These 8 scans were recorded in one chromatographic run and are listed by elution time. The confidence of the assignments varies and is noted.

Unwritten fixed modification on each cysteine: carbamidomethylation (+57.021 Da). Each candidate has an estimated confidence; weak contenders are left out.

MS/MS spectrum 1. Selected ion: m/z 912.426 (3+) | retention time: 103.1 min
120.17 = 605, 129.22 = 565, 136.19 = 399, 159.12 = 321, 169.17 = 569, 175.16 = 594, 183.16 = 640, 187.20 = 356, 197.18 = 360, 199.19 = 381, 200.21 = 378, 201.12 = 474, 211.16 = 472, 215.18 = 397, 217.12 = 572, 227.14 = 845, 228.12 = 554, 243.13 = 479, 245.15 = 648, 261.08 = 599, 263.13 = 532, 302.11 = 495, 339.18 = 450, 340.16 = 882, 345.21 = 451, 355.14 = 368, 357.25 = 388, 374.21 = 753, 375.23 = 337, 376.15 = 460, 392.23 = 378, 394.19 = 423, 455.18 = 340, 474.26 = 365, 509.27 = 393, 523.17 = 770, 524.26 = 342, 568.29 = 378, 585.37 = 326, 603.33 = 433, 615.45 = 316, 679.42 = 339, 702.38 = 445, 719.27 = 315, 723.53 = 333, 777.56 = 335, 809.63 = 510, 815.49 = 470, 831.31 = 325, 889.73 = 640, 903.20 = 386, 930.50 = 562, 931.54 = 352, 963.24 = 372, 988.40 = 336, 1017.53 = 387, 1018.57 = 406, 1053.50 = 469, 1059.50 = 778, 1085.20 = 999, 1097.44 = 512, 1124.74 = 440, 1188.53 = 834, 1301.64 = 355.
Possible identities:
1) [Gln->pyro-Glu]-QVELNPFFCPDADKLDALDELM[Oxidation]R (confidence 90%)
Explained peaks: 120.17 [imm. F]; 175.16 [y_1+]; 183.16 [a_2+]; 211.16 [b_2+]; 340.16 [b_3+]; 679.42 [y_5+]; 809.63 [y_14++]; 889.73 [y_15++]; 963.24 [y_16++]; 1085.20 [y_18++]

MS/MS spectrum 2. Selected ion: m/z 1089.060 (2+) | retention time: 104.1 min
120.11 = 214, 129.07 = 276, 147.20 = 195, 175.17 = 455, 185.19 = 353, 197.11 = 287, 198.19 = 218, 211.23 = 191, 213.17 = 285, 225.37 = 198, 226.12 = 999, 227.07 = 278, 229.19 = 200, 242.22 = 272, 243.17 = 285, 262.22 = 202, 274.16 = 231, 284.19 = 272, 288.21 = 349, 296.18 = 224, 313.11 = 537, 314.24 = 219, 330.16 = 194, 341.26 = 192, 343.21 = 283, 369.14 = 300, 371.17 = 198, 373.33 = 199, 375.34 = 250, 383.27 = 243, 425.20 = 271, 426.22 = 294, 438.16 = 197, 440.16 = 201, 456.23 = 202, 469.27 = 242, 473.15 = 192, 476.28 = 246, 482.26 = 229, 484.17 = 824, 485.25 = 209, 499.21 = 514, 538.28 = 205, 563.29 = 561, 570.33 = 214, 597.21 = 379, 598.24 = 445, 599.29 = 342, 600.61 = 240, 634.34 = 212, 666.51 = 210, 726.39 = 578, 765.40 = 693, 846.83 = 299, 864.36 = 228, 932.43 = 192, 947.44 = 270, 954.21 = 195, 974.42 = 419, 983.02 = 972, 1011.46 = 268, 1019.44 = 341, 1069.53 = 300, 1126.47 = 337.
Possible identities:
1) VLPQSGEVQLDFVMASTLDK (confidence 99%)
Explained peaks: 120.11 [imm. F]; 129.07 [y_1-H2O+]; 147.20 [y_1+]; 185.19 [a_2+]; 213.17 [b_2+]; 262.22 [y_2+]; 375.34 [y_3+]; 438.16 [b_4+]; 476.28 [y_4+]; 563.29 [y_5+]; 634.34 [y_6+]; 765.40 [y_7+]; 864.36 [y_8+]; 983.02 [y_18++]; 1011.46 [y_9+]; 1126.47 [y_10+]

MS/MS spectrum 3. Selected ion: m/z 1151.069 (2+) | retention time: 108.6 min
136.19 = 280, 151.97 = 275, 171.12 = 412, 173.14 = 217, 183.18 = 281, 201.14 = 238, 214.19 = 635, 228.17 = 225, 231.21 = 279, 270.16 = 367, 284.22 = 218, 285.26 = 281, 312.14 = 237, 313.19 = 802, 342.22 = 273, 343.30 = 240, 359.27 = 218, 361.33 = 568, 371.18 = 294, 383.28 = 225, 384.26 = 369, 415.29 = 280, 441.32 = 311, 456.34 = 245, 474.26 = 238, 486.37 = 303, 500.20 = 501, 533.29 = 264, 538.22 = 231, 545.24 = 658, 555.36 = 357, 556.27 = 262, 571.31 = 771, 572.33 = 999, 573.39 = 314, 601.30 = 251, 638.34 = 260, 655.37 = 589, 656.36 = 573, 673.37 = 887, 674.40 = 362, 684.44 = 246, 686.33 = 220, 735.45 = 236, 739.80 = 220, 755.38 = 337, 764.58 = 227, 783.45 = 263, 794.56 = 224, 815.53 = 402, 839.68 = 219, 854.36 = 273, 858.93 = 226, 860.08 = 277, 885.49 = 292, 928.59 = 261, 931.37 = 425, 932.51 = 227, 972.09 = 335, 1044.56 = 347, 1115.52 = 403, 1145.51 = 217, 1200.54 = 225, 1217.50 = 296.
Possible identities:
1) VNVAGMTPDNM[Oxidation]APLCEAIVAVL (confidence 90%)
Explained peaks: 214.19 [b_2+]; 231.21 [y_2+]; 284.22 [y_3-H2O+]; 285.26 [a_3+]; 313.19 [b_3+]; 383.28 [y_4-H2O+]; 384.26 [b_4+]; 441.32 [b_5+]; 555.36 [b_6-NH3+]; 572.33 [b_6+]; 573.39 [b_6+ isotope]; 655.37 [b_7-H2O+]; 673.37 [b_7+]; 674.40 [b_7+ isotope]; 885.49 [b_9+]; 1200.54 [b_12-NH3+]; 1217.50 [b_12+]

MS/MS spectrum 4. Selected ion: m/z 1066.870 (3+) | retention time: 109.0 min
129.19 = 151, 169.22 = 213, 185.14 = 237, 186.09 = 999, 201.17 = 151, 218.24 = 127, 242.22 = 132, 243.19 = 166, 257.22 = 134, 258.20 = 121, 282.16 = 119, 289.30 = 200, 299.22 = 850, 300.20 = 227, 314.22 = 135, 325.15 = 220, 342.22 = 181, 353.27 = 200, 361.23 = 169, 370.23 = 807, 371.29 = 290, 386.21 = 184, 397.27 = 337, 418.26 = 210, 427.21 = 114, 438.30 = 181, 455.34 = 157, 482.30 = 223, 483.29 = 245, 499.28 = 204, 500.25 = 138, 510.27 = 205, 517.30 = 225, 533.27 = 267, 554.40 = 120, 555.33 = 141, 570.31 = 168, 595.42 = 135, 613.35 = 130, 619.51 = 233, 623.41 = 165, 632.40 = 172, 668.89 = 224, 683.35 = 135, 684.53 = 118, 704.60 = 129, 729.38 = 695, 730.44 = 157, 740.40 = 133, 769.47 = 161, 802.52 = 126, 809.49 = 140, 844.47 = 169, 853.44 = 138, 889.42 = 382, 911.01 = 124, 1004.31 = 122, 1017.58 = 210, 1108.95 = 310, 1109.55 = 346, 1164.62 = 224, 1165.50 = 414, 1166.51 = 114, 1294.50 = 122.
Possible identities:
1) GQIAIEAGLEPLADLLWNEPSHDPDVEAAK (confidence 99%)
Explained peaks: 186.09 [b_2+]; 201.17 [y_2-NH3+]; 218.24 [y_2+]; 282.16 [b_3-NH3+]; 289.30 [y_3+]; 299.22 [b_3+]; 342.22 [a_4+ or b_7++]; 370.23 [b_4+]; 371.29 [b_4+ isotope]; 418.26 [y_4+]; 455.34 [a_5+]; 483.29 [b_5+]; 499.28 [y_5-H2O+]; 517.30 [y_5+]; 632.40 [y_6+]; 683.35 [b_7+]; 729.38 [y_7+]; 730.44 [y_7+ isotope]; 740.40 [b_8+]; 844.47 [y_8+]; 853.44 [b_9+]; 911.01 [y_16++]; 1004.31 [y_18++]; 1017.58 [b_19++]; 1108.95 [y_20++]; 1164.62 [a_12+ or y_21-H2O++]; 1165.50 [y_11+]; 1166.51 [y_11+ isotope]; 1294.50 [y_12+]

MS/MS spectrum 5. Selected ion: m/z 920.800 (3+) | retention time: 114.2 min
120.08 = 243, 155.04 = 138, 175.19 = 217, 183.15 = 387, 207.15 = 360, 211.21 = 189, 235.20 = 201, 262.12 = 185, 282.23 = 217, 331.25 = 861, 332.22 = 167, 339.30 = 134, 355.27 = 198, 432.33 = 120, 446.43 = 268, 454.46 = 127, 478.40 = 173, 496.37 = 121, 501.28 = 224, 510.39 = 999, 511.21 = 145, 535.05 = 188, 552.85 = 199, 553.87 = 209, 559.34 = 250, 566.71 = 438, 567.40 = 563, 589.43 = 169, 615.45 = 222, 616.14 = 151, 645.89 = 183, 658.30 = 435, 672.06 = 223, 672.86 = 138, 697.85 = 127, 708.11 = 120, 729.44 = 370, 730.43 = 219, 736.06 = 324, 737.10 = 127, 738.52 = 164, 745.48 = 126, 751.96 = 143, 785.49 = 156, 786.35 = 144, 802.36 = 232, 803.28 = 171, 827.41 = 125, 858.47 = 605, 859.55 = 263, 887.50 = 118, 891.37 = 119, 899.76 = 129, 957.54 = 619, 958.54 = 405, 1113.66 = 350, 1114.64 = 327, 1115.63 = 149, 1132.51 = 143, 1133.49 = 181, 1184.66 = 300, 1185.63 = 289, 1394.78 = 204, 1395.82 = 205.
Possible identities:
1) FSPGYM[Oxidation]AM[Oxidation]AHQLPIAGVVEAVIDGVR (confidence 99%)
Explained peaks: 120.08 [imm. F]; 175.19 [y_1+]; 207.15 [a_2+]; 235.20 [b_2+]; 331.25 [y_3+]; 559.34 [y_5+]; 615.45 [y_18+++]; 658.30 [y_6+]; 697.85 [y_14++]; 729.44 [y_7+]; 730.43 [y_7+ isotope]; 745.48 [y_15-H2O++]; 858.47 [y_8+]; 859.55 [y_8+ isotope]; 887.50 [y_17++]; 957.54 [y_9+]; 958.54 [y_9+ isotope]; 1113.66 [y_11+]; 1184.66 [y_12+]; 1394.78 [y_14+]; 1395.82 [y_14+ isotope]

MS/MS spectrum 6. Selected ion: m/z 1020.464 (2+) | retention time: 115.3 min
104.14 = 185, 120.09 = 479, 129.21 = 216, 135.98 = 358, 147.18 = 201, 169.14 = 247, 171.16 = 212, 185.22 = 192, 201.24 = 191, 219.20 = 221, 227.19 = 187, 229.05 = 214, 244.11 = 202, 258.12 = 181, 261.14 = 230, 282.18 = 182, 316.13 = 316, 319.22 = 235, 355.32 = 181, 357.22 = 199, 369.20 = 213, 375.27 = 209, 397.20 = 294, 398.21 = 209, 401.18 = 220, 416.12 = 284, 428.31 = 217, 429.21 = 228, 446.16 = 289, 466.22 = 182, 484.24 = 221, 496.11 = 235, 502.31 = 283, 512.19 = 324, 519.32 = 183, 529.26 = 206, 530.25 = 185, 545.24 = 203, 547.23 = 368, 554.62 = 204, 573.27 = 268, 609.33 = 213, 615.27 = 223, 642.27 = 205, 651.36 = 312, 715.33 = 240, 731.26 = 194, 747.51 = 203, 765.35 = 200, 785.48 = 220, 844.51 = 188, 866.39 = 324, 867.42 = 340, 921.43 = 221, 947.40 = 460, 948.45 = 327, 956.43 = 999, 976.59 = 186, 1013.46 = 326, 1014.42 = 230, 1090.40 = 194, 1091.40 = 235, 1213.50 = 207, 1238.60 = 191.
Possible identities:
1) YSMNISMSLFTNGQFSGR (confidence 99%)
Explained peaks: 104.14 [imm. M]; 120.09 [imm. F]; 319.22 [y_3+]; 466.22 [y_4+]; 496.11 [b_4+]; 609.33 [b_5+]; 651.36 [y_6+]; 765.35 [y_7+]; 866.39 [y_8+]; 1013.46 [y_9+]; 1014.42 [y_9+ isotope]; 1213.50 [y_11+]

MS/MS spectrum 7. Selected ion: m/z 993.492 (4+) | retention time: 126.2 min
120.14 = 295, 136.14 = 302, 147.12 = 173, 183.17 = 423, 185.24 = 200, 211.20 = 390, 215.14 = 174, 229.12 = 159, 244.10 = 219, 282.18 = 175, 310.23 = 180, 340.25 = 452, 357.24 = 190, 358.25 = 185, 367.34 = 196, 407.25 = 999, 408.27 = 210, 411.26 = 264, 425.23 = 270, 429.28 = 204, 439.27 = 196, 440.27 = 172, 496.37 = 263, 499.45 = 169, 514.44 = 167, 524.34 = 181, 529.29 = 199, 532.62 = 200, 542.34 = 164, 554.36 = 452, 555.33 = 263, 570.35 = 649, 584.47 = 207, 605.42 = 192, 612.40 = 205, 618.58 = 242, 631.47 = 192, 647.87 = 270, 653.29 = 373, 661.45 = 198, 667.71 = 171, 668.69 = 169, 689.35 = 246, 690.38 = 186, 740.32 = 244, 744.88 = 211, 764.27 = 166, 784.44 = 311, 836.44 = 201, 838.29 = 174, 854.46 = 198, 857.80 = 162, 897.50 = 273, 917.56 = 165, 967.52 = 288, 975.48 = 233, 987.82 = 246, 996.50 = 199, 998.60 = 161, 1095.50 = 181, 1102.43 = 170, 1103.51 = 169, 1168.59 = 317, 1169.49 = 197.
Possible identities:
1) IAPIFFNTMEDAGALPIEVDVSNLNMGDVIDVYPYK (confidence 90%)
Explained peaks: 120.14 [imm. F]; 136.14 [imm. Y]; 147.12 [y_1+]; 185.24 [b_2+]; 282.18 [b_3+]; 310.23 [y_2+]; 407.25 [y_3+]; 408.27 [y_3+ isotope]; 524.34 [b_5-H2O+]; 542.34 [b_5+]; 570.35 [y_4+]; 661.45 [a_6+]; 689.35 [b_6+]; 784.44 [y_6+]; 897.50 [y_7+]; 996.50 [y_8+]; 1168.59 [y_10+]; 1169.49 [y_10+ isotope]

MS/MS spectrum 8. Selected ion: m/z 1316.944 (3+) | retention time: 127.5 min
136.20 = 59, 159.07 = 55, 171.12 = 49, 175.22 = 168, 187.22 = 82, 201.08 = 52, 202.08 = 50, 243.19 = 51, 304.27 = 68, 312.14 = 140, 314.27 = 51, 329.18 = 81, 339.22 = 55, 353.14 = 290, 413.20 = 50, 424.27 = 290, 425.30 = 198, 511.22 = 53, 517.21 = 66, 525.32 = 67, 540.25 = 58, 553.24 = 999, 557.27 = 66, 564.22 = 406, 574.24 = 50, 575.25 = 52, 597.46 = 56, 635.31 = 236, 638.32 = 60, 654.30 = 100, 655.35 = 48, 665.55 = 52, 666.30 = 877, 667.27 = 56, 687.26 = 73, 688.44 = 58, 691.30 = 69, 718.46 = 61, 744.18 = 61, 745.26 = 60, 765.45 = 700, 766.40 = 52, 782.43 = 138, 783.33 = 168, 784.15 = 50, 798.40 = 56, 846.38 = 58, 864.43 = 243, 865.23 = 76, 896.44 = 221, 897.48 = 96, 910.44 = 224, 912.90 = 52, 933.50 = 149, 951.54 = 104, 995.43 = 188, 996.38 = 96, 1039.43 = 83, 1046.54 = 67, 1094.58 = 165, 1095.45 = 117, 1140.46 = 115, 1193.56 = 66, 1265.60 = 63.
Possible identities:
1) SVNSM[Oxidation]GLGMM[Oxidation]GGGSLDDALGELETGSADAVVVLENDLHR (confidence 60%)
2) SVNSM[Oxidation]GLGM[Oxidation]MGGGSLDDALGELETGSADAVVVLENDLHR (confidence 25%)
Localization is not certain.
Explained peaks for the first candidate: 159.07 [a_2+]; 175.22 [y_1+]; 187.22 [b_2+]; 312.14 [y_2+]; 353.14 [b_7++]; 517.21 [b_5-H2O+]; 540.25 [y_4+]; 564.22 [a_6+]; 574.24 [b_6-H2O+]; 575.25 [b_6-NH3+]; 597.46 [y_10++]; 654.30 [y_5+]; 655.35 [y_5+ isotope]; 687.26 [b_7-H2O+]; 783.33 [y_6+]; 784.15 [y_6+ isotope]; 896.44 [y_7+]; 897.48 [y_7+ isotope]; 912.90 [y_17++]; 951.54 [y_28+++]; 995.43 [y_8+]; 996.38 [y_8+ isotope]; 1094.58 [y_9+]; 1095.45 [y_9+ isotope]

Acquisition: Biological source: Salmonella phage SPN3US. Conditions of this sample: material: cells; medium: M9CA medium with glucose. Proteins were proteolysed with trypsin. What were the spectra measured on? Orbitrap Fusion Lumos. Low-resolution MS/MS; allow 0.5 m/z on fragment masses.